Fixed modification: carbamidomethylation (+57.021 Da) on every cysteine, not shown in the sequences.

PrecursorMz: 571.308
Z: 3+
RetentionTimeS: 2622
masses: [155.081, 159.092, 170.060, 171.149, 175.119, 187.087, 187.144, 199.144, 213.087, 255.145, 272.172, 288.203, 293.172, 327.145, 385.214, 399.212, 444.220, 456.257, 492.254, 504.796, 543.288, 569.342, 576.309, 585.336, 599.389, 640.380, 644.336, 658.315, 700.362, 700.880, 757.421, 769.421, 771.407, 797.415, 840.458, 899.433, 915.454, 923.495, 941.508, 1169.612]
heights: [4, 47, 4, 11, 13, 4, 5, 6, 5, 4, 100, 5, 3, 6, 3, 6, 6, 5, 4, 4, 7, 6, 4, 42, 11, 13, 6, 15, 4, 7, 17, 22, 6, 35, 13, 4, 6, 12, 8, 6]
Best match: LRADLAEATLDVGDPR (fairly confident)
PTMs: none
Bond coverage: 11 of 15
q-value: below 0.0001
Measured neutral mass: 1710.902 Da
Stretches of unproven order: L1-D4, G13-D14
What each peak is: y1 (175.119), internal-DP (213.087), y2-NH3 (255.145), y2 (272.172), b7++ (385.214), y4 (444.220), b4 (456.257), y5 (543.288), b5 (569.342), b11-H2O++ (576.309), b6 (640.380), y6 (658.315), b7 (769.421), y7 (771.407), b8 (840.458), b9-H2O (923.495), b9 (941.508), b11 (1169.612)

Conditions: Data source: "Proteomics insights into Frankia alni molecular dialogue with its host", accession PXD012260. The biological source of the sample is Frankia alni ACN14a. Protease for the digest: trypsin. The peptides were measured on Q Exactive.